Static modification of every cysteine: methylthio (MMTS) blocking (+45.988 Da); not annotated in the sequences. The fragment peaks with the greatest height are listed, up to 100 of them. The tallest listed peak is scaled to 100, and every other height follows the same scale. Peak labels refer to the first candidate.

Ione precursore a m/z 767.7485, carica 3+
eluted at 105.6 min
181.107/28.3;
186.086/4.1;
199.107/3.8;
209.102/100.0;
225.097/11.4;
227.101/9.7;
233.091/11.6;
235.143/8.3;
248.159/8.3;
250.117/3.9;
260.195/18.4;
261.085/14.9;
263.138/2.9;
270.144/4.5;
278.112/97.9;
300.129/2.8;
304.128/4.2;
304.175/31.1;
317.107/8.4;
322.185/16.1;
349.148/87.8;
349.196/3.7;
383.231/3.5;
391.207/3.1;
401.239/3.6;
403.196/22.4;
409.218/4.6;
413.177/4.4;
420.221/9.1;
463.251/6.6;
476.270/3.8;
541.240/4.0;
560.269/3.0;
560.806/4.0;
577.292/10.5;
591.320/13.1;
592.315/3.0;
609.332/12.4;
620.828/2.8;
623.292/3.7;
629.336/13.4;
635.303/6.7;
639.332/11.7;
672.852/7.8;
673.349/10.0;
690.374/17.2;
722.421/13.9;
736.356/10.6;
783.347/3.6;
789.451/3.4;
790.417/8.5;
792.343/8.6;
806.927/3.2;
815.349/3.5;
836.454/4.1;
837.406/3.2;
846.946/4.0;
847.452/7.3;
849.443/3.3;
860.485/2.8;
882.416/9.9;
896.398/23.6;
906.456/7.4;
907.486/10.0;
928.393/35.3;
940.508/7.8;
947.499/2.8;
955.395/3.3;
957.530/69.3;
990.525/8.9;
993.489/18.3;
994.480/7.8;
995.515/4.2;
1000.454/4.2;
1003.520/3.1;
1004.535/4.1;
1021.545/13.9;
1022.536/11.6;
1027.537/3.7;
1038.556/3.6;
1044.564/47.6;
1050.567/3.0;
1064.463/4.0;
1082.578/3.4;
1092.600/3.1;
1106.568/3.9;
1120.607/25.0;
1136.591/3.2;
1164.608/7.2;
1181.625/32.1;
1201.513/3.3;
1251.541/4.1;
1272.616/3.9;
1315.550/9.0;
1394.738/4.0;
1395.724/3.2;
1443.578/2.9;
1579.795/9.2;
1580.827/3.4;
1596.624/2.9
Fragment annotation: b2 209.102 | y9 957.530 | y10 1044.564 | y11 1181.625 | b3-H2O 304.175 | a2 181.107 | b12 1120.607 | y6 690.374 | b3 322.185 | b7 722.421 | b11 1021.545 | b13 2+ 629.336 | y11 2+ 591.320 | b6 609.332 | internal HS 225.097 | y5 577.292 | b10 907.486 | y6-NH3 673.349 | y16 1579.795 | y20 2+ 990.525 | y16 2+ 790.417 | y2 248.159 | b14 2+ 672.852 | y9-NH3 940.508 | y17 2+ isotope 847.452 | y11-NH3 1164.608 | y4 463.251 | b4 409.218 | b9 836.454 | internal AN 186.086 | y17 2+ 846.946 | y13 1394.738 | b12 2+ 560.806 | b21 2+ 1027.537 | internal LSSL 401.239 | y21-NH3 2+ 1038.556 | y7 789.451 | y22 2+ 1082.578 | b11-H2O 1003.520 | b4-H2O 391.207 | y5-NH3 560.269 | y8 860.485 | internal GGAN 300.129 | b13-NH3 2+ 620.828
Top candidate: HALSSLLGGANVHSPAVLNNTTK [99%]
Explained intensity: 52% | Bonds covered: 18 of 22 | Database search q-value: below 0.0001 | Protein match: Protein ECM21 (ECM21, P38167) | Residues the ladder does not order: S5-L6, N20-T21, T22-K23
Likely also present: YNAVPEWQNHYM(+15.99)DYSELK/3 at m/z 768.34, with y2 260.195 | b2 278.112 | b3 349.148 | y4 476.270 | y5 639.332 | y8 1064.463 | y9 1201.513 | y10 1315.550

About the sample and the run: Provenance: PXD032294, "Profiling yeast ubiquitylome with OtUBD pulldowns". Sample from Saccharomyces cerevisiae. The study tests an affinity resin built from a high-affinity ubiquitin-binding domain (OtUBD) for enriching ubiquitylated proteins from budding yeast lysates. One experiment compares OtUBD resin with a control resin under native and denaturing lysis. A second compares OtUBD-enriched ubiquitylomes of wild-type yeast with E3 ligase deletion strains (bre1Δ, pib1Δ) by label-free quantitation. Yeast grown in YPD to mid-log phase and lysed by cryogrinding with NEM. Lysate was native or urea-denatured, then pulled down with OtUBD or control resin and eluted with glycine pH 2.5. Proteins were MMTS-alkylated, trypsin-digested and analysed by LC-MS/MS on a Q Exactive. Sample conditions: material: whole cell lysate, affinity pulldown eluate; medium: YPD; time: mid-exponential phase. The digest was prepared with trypsin. Measurements were performed with Q Exactive as the instrument.